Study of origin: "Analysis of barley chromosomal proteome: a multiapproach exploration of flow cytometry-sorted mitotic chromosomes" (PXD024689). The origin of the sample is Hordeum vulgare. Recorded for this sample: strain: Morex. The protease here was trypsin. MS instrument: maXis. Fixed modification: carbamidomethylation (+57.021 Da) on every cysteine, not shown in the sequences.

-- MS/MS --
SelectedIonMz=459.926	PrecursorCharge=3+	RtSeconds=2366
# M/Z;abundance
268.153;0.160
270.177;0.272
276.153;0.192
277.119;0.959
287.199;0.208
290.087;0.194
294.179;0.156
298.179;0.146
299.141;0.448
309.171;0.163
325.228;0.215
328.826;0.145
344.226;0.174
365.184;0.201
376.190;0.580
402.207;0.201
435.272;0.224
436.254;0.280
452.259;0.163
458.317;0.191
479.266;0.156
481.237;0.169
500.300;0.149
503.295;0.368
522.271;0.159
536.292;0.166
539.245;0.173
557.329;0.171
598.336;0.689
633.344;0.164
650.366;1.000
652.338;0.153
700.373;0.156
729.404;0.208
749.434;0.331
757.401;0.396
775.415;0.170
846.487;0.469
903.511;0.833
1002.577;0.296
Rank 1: VFEVGPVFRAEK, probability 99%
Modifications: none
Formula: C65H100N16O17
Bond coverage: 7 of 11
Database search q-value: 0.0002
Protein match: aspartate--tRNA ligase (LOC123451957, F2DVI5)
Position in protein: 308-319
Organism: Hordeum vulgare
Interpreted peaks: 276.15 [y2]; 503.30 [y4]; 650.37 [y5]; 749.43 [y6]; 846.49 [y7]; 903.51 [y8]; 452.26 [y8++]; 1002.58 [y9]; 376.19 [b3]; 633.34 [y5-NH3]; 500.30 [internal-PVFR]